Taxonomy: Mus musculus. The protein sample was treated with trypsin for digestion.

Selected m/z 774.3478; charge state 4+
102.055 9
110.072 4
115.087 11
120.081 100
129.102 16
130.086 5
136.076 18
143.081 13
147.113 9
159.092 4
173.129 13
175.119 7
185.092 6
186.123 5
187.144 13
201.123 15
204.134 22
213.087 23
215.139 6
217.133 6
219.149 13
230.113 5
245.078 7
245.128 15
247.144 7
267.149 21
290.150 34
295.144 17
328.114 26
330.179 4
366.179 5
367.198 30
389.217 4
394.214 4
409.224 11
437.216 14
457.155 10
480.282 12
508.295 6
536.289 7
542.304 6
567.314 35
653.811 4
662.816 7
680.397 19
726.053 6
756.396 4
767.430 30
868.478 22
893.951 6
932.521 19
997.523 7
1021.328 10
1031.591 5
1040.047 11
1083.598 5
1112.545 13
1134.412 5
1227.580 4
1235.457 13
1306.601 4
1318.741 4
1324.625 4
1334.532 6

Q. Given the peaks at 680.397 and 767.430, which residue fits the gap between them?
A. Measured gap 87.033 versus residue mass 87.032: a match to serine (S).

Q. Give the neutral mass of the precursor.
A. The expression (m/z − 1.00728) × 4 evaluates to 3093.362 Da.

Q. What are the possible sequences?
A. AAFFVTLDEDSHC[Carbamidomethyl]YNPDDETSLSLYGK
Confidence in the match: secure

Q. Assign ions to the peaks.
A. 147.113 -> y1+, 204.134 -> y2+, 367.198 -> y3+, 480.282 -> y4+, 567.314 -> y5+, 680.397 -> y6+, 767.430 -> y7+, 868.478 -> y8+, 997.523 -> y9+, 1112.545 -> y10+, 1227.580 -> y11+, 1324.625 -> y12+, 662.816 -> y12++, 143.081 -> b2+, 290.150 -> b3+, 437.216 -> b4+, 536.289 -> b5+, 129.102 -> y1-H2O+, 130.086 -> y1-NH3+, 186.123 -> y2-H2O+, 653.811 -> y12-H2O++, 115.087 -> a2+, 409.224 -> a4+, 508.295 -> a5+, 173.129 -> internal-VT-CO, 185.092 -> internal-PD-CO, 187.144 -> internal-TL-CO, 201.123 -> internal-VT, 213.087 -> internal-PD, 215.139 -> internal-TL, 219.149 -> internal-FV-CO, 245.078 -> internal-DE, 247.144 -> internal-FV, 267.149 -> internal-FF-CO, 295.144 -> internal-FF, 328.114 -> internal-PDD, 366.179 -> internal-AFF, 394.214 -> internal-FFV, 457.155 -> internal-PDDE, 102.055 -> immonium E, 110.072 -> immonium H, 120.081 -> immonium F, 136.076 -> immonium Y